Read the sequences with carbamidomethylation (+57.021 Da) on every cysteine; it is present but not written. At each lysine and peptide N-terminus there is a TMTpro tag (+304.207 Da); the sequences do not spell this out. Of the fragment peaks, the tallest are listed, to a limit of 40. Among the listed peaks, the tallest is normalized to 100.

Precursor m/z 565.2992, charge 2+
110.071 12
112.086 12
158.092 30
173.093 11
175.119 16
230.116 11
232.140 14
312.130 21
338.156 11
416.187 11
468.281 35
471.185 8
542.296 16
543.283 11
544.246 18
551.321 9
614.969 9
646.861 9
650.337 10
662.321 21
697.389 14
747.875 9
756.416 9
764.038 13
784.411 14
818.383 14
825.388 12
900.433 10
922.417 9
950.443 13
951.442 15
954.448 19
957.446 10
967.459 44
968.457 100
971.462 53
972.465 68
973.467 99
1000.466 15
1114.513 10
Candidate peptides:
* YTQSNGR, near certain, 99%
Calculated monoisotopic mass: 1128.5848 Da; Backbone bonds with an ion: 5 of 6; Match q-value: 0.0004; Observed mass: 1128.584 Da; Order not fixed by the main ion series: T2-Q3
What each peak is:
110.071 12 <?>
112.086 12 <R-NH3 immonium>
158.092 30 <y1-NH3>
173.093 11 <?>
175.119 16 <y1>
230.116 11 <?>
232.140 14 <y2>
312.130 21 <?>
338.156 11 <?>
416.187 11 <y4-NH3>
468.281 35 <b1>
471.185 8 <?>
542.296 16 <?>
543.283 11 <?>
544.246 18 <y5-NH3>
551.321 9 <b2-H2O>
614.969 9 <?>
646.861 9 <?>
650.337 10 <?>
662.321 21 <y6>
697.389 14 <b3>
747.875 9 <?>
756.416 9 <a4>
764.038 13 <?>
784.411 14 <b4>
818.383 14 <?>
825.388 12 <?>
900.433 10 <?>
922.417 9 <?>
950.443 13 <?>
951.442 15 <?>
954.448 19 <?>
957.446 10 <?>
967.459 44 <?>
968.457 100 <?>
971.462 53 <?>
972.465 68 <?>
973.467 99 <?>
1000.466 15 <?>
1114.513 10 <?>

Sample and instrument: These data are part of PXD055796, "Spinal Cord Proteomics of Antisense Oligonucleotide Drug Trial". In terms of species, the sample is from Homo sapiens. Conditions of this sample: run type: fraction series; material: spinal cord tissue; extract: high-pH reversed-phase peptide fraction; fraction: 60. The digesting enzyme was trypsin. Acquisition details: instrument Orbitrap Astral, fragmentation HCD.